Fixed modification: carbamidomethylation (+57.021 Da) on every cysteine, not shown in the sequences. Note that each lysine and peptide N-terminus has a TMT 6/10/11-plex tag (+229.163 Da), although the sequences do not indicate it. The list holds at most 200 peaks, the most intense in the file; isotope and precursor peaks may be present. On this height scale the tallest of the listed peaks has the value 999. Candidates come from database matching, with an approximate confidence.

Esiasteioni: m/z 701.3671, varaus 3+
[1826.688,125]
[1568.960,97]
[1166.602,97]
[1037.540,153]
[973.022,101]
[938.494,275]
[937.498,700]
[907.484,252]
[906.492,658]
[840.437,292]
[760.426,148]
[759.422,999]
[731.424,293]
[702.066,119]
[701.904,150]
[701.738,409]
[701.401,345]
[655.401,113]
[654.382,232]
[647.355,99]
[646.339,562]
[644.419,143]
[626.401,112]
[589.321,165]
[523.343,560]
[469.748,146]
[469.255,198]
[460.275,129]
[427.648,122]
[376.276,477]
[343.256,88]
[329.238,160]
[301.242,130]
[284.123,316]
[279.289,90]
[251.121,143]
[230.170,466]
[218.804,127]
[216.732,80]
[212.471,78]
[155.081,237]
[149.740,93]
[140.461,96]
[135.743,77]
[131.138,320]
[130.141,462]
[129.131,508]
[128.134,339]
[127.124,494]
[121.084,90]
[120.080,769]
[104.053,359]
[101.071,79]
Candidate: VMEGIFMQPGEMFK
Probability: 99%
Close rivals: none
Share of listed intensity explained: 74%; Source protein: Stromal cell derived factor 2 (SDF2, A0A8V1AIS1); Protein positions: 237-250; Protein's organism: Gallus gallus
Interpreted peaks: 759.422 b_5, 120.080 immonium F, 937.498 y_6, 906.492 b_6, 646.339 b_4, 523.343 y_2, 129.131 tag reporter, 127.124 tag reporter, 376.276 y_1, 230.170 intact tag, 130.141 tag reporter, 104.053 immonium M, 128.134 tag reporter, 131.138 tag reporter, 284.123 internal-PGE, 840.437 y_5, 938.494 y_6 M+1, 155.081 internal-PG, 654.382 y_3, 469.255 y_6²⁺, 589.321 b_3, 329.238 b_1, 1037.540 b_7, 760.426 b_5 M+1, 301.242 a_1, 460.275 b_2, 121.084 immonium F M+1, 101.071 immonium Q

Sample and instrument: Sample: Gallus gallus. The sample: strain: specific-pathogen-free chicken; material: bursa of Fabricius; fraction: 8. Proteins were cut into peptides with trypsin. The measurements used Q Exactive Plus as the mass spectrometer and HCD for fragmentation.